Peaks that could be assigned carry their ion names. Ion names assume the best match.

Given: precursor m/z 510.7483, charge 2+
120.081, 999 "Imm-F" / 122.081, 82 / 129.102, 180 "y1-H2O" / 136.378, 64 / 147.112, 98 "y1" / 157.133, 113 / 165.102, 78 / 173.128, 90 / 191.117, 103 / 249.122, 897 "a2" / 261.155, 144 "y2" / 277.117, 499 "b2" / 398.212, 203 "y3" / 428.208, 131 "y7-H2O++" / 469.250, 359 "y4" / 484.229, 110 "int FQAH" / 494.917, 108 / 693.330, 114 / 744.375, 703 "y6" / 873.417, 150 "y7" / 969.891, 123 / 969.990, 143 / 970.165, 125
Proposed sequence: FEFQAHNK
Confidence: 0.99
Elemental formula: C47H65N13O13
Theoretical neutral mass: 1019.4825 Da
Error: -0.4 ppm
Intensity explained: 80%
Bonds covered: 6 of 7
Source protein: Protein phosphatase PP2A regulatory subunit B (SS50377_22097, V6LPV6)
Species: Spironucleus salmonicida
Observed mass: 1019.482 Da

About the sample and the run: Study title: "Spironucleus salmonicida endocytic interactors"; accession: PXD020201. The specimen is from Spironucleus salmonicida. Sample details: extract: native anti-HA co-immunoprecipitation eluate. Protein cleavage by trypsin. Spectrometer: Orbitrap Fusion Lumos.